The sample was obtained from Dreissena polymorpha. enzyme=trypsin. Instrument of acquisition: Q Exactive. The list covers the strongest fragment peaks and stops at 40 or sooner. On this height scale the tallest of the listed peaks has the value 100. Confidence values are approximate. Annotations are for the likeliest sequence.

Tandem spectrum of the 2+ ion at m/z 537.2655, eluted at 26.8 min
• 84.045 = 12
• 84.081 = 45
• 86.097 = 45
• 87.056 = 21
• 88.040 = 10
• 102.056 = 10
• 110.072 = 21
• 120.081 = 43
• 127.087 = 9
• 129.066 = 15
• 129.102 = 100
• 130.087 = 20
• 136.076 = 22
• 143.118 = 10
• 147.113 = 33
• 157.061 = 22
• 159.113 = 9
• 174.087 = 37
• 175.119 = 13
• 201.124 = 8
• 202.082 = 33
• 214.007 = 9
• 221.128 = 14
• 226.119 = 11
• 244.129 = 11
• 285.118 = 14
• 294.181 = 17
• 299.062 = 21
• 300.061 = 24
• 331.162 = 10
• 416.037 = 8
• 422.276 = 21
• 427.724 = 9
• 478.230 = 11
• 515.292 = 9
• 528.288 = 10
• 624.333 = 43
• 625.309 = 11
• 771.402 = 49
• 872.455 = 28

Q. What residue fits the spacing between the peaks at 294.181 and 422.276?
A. Delta = 128.095; match: lysine (K) (residue mass 128.095).

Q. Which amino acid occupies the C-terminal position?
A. The residue is lysine (K).

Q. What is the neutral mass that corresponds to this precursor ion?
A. 1072.516 Da; that is (m/z − 1.00728) times 2.

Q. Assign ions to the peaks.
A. 84.081 immonium K-NH3, 87.056 a1, 88.040 immonium D, 120.081 immonium F, 129.102 y1-H2O, 130.087 y1-NH3, 147.113 y1, 174.087 a2, 202.082 b2, 244.129 DK internal, 285.118 b3-H2O, 294.181 y2, 331.162 SDK internal, 422.276 y3, 427.724 y7-H2O++, 478.230 FSDK internal, 624.333 y5, 771.402 y6, 872.455 y7

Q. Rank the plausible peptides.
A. NSTFSDKFK
Posterior probability: 99%

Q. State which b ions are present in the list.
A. b2.

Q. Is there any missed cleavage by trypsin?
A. 1 altogether: after K7.

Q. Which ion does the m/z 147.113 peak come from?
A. At m/z 147.113 the ion is y1, which denotes the last residue (K), charge 1+.